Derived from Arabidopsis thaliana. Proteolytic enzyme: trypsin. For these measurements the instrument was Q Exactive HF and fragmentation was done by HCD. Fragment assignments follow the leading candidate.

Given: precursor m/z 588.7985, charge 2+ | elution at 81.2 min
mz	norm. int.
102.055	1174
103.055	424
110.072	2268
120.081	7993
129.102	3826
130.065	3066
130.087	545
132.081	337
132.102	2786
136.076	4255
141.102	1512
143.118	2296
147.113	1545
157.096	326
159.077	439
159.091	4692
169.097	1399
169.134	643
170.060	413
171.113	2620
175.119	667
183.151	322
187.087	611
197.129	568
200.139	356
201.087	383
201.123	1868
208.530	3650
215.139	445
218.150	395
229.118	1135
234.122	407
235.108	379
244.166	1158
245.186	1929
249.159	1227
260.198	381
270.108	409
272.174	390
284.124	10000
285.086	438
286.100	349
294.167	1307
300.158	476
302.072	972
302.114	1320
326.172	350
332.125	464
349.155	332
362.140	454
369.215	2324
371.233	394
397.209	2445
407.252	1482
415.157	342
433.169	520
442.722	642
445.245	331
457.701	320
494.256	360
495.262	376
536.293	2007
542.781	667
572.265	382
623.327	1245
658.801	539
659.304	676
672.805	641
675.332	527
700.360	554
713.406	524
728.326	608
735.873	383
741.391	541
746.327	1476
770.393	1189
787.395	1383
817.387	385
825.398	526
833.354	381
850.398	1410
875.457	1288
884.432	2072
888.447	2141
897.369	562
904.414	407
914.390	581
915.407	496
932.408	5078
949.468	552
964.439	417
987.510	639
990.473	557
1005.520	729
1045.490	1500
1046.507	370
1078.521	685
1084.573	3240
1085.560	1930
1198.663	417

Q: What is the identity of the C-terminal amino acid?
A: Leucine or isoleucine [L/I].

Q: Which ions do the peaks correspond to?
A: y1 = 132.102 | y2 = 245.186 | b5 = 572.265 | b6 = 659.304 | b7 = 746.327 | b8 = 932.408 | b9 = 1045.490 | b3-NH3 = 326.172 | b7-H2O = 728.326 | b8-H2O = 914.390 | b8-H2O(2+) = 457.701 | a8 = 904.414 | imm W = 159.091

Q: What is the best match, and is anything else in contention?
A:
* VKDDNSSWIL [99%]

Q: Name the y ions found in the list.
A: y1 and y2.